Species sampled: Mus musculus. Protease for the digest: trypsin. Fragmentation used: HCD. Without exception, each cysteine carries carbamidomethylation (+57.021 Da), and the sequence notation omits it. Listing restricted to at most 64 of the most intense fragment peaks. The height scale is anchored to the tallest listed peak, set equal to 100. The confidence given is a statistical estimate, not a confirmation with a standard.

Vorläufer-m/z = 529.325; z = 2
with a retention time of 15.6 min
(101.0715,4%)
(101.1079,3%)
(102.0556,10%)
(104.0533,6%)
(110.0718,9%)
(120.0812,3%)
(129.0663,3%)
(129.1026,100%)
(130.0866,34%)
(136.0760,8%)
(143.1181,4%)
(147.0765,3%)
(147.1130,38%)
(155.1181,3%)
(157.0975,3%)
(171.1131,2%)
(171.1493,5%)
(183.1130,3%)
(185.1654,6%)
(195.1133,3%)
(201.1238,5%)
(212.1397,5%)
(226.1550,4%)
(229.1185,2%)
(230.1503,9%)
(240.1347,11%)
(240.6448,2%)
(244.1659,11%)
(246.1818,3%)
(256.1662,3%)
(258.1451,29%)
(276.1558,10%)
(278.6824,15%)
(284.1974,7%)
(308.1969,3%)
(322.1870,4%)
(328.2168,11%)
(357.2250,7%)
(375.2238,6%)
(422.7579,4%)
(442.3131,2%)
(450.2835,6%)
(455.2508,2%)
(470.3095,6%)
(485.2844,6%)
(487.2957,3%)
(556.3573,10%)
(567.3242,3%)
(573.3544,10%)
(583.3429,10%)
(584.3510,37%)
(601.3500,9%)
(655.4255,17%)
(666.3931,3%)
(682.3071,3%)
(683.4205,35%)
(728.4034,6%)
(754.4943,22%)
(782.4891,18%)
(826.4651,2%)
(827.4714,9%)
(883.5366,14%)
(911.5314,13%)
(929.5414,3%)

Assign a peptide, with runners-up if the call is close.
#1 LSRQVVVEK | 90%

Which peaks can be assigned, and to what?
imm(Q): 101.0715
imm(K): 101.1079
imm(E): 102.0556
y1-H2O: 129.1026
y1-NH3: 130.0866
y1: 147.1130
b2-H2O: 183.1130
b2: 201.1238
y2-H2O: 258.1451
y2: 276.1558
b3: 357.2250
y3: 375.2238
b4: 485.2844
a5: 556.3573
b5-NH3: 567.3242
b5: 584.3510
a6: 655.4255
b6-NH3: 666.3931
b6: 683.4205
a7: 754.4943
b7: 782.4891
a8: 883.5366
b8: 911.5314

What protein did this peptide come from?
Zinc finger protein castor homolog 1 (Casz1, Q9CWL2), residues 38 to 46.